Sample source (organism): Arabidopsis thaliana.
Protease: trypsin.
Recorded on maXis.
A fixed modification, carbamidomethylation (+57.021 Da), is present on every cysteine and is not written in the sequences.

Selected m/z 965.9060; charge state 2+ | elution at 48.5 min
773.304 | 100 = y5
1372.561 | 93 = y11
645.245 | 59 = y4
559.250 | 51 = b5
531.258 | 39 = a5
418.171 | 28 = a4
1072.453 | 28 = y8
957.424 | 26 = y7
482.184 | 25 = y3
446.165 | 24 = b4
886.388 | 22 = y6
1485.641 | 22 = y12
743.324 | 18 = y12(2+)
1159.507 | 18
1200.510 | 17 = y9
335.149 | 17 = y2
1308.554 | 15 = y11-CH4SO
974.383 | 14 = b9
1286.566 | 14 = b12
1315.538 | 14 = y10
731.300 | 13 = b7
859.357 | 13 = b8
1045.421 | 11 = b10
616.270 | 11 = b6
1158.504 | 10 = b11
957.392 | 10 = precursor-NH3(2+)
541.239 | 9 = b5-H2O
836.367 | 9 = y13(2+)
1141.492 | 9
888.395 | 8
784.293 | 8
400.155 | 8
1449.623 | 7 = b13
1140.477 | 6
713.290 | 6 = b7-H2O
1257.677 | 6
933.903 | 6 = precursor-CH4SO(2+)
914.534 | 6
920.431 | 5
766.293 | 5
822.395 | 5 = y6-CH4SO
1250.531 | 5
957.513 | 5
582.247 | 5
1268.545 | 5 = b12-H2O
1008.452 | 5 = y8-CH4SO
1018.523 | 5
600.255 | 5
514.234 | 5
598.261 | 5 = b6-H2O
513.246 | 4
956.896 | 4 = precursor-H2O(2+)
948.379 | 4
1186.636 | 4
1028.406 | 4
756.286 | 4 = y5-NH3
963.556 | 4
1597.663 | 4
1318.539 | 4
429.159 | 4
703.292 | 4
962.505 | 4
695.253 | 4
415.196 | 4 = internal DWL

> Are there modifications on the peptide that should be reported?
Yes, this peptide carries oxidation on M14.

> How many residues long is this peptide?
16 amino acid residues.

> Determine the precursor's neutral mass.
Neutral mass: 1929.797 Da; formula: (m/z − 1.00728) × 2.

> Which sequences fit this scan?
{"GSDWLGDQDAIQYM[Oxidation]CR": "99%"}
Apparently also in the isolation window: TPVYTIASNAGVEGAVVVGK (2+), giving y10 914.53, b10 1018.52, y13 1186.64, y14 1257.68